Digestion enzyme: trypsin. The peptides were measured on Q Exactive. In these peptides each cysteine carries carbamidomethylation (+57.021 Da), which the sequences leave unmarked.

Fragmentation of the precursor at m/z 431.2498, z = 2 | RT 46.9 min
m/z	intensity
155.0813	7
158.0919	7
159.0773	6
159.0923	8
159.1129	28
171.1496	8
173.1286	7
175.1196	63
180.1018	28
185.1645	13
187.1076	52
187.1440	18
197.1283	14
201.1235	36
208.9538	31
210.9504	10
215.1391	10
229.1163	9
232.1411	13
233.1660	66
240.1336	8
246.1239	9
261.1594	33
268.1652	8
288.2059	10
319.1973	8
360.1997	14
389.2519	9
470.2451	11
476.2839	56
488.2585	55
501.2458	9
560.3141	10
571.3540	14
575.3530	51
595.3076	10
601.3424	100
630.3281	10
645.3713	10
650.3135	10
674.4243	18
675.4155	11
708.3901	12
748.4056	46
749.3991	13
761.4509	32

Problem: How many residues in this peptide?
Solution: Number of residues: 7.

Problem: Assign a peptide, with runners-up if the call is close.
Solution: LFIQQGR (prob. 0.99)

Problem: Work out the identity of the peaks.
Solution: 175.1196: y1 +R, 232.1411: y2 +G, 360.1997: y3 +Q, 488.2585: y4 +Q, 601.3424: y5 +I, 748.4056: y6 +F, 261.1594: b2 +LF, 158.0919: y1-NH3, 470.2451: y4-H2O, 233.1660: a2

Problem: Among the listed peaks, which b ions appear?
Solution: b2.

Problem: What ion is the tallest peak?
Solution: mz=601.3424; ion=y5; description=the last 5 residues (IQQGR), charge 1+

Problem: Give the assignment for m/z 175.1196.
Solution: The signal at m/z 175.1196 corresponds to y1, namely the last residue (R), charge 1+.